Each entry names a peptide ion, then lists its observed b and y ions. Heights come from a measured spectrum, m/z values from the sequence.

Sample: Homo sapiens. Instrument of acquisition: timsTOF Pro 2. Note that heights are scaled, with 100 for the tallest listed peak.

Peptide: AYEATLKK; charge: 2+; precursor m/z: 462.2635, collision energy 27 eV
```
235.108 -> I=14 "b2"
275.208 -> I=25 "y2"
364.150 -> I=10 "b3"
388.292 -> I=11 "y3"
435.187 -> I=8 "b4"
489.340 -> I=21 "y4"
536.235 -> I=3 "b5"
560.377 -> I=58 "y5"
689.419 -> I=100 "y6"
777.414 -> I=14 "b7"
852.483 -> I=12 "y7"
```

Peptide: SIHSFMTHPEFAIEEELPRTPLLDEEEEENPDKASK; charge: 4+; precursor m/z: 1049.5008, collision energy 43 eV
```
645.357 -> I=58 "y6"
693.319 -> I=54 "b12++"
703.323 -> I=34 "b6"
759.400 -> I=19 "y7"
804.371 -> I=26 "b7"
941.430 -> I=89 "b8"
943.425 -> I=100 "b16++"
999.967 -> I=84 "b17++"
1050.508 -> I=71 "y18++"
1146.527 -> I=85 "y10"
1167.525 -> I=18 "b10"
1404.613 -> I=26 "y12"
```

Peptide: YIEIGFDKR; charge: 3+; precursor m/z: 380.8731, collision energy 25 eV
```
277.155 -> I=15 "b2"
283.158 -> I=25 "y4++"
303.214 -> I=100 "y2"
311.669 -> I=27 "y5++"
368.211 -> I=20 "y6++"
406.197 -> I=11 "b3"
418.241 -> I=15 "y3"
565.309 -> I=14 "y4"
576.303 -> I=14 "b5"
622.331 -> I=55 "y5"
735.415 -> I=23 "y6"
864.457 -> I=17 "y7"
```

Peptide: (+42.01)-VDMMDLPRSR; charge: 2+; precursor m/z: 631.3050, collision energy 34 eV
```
257.113 -> I=71 "b2"
262.151 -> I=74 "y2"
388.154 -> I=50 "b3"
418.252 -> I=56 "y3"
515.305 -> I=79 "y4"
519.194 -> I=23 "b4"
628.389 -> I=56 "y5"
634.221 -> I=63 "b5"
743.416 -> I=96 "y6"
747.305 -> I=50 "b6"
874.456 -> I=100 "y7"
1000.459 -> I=45 "b8"
1005.497 -> I=50 "y8"
1087.491 -> I=46 "b9"
1120.524 -> I=65 "y9"
```

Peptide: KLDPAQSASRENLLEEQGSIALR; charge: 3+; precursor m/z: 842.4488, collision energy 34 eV
```
288.203 -> I=26 "y2"
357.213 -> I=36 "b3"
559.356 -> I=34 "y5"
592.307 -> I=39 "b11++"
616.378 -> I=35 "y6"
653.362 -> I=24 "b6"
705.870 -> I=31 "b13++"
740.394 -> I=32 "b7"
744.436 -> I=19 "y7"
762.412 -> I=27 "b14++"
873.479 -> I=17 "y8"
891.455 -> I=43 "b16++"
1001.022 -> I=38 "y18++"
1002.521 -> I=37 "y9"
1036.540 -> I=37 "y19++"
1085.067 -> I=100 "y20++"
1142.580 -> I=26 "y21++"
1199.122 -> I=25 "y22++"
```

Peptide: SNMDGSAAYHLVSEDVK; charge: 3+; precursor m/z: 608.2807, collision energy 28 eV
```
246.181 -> I=20 "y2"
333.123 -> I=24 "b3"
361.208 -> I=23 "y3"
463.751 -> I=25 "y8++"
490.251 -> I=16 "y4"
545.282 -> I=24 "y9++"
577.283 -> I=30 "y5"
580.801 -> I=37 "y10++"
616.320 -> I=40 "y11++"
659.836 -> I=15 "y12++"
676.351 -> I=5 "y6"
688.346 -> I=100 "y13++"
745.860 -> I=61 "y14++"
789.435 -> I=14 "y7"
811.380 -> I=66 "y15++"
868.401 -> I=12 "y16++"
897.341 -> I=7 "b9"
926.494 -> I=30 "y8"
1089.557 -> I=17 "y9"
1160.595 -> I=17 "y10"
1246.552 -> I=12 "b12"
1318.664 -> I=9 "y12"
1375.685 -> I=9 "y13"
1490.712 -> I=21 "y14"
1577.654 -> I=5 "b15"
```

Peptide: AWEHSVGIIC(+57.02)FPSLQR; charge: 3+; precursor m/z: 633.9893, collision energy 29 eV
```
374.211 -> I=9 "y6++"
440.719 -> I=6 "b8++"
454.226 -> I=16 "y7++"
503.294 -> I=20 "y4"
510.768 -> I=12 "y8++"
524.225 -> I=7 "b4"
600.346 -> I=100 "y5"
611.257 -> I=11 "b5"
710.326 -> I=6 "b6"
747.415 -> I=45 "y6"
767.347 -> I=16 "b7"
863.424 -> I=6 "b15++"
880.431 -> I=23 "b8"
907.445 -> I=10 "y7"
993.515 -> I=10 "b9"
1020.530 -> I=8 "y8"
1153.546 -> I=9 "b10"
1300.614 -> I=4 "b11"
```

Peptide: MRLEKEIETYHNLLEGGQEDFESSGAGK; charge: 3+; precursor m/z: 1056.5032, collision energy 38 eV
```
419.225 -> I=42 "y5"
506.257 -> I=65 "y6"
635.299 -> I=32 "y7"
647.329 -> I=14 "b10++"
658.370 -> I=71 "b5"
715.858 -> I=68 "b11++"
772.880 -> I=68 "b12++"
782.368 -> I=100 "y8"
787.413 -> I=30 "b6"
829.422 -> I=37 "b13++"
885.964 -> I=72 "b14++"
897.395 -> I=38 "y9"
937.929 -> I=75 "y18++"
950.485 -> I=48 "b15++"
978.996 -> I=43 "b16++"
1007.507 -> I=52 "b17++"
1026.438 -> I=38 "y10"
1029.540 -> I=48 "b8"
1069.985 -> I=61 "y20++"
1134.506 -> I=50 "y21++"
1136.057 -> I=48 "b19++"
1154.496 -> I=14 "y11"
1191.048 -> I=71 "y22++"
1193.571 -> I=41 "b20++"
1268.539 -> I=7 "y13"
1418.658 -> I=32 "b24++"
1510.666 -> I=40 "y15"
```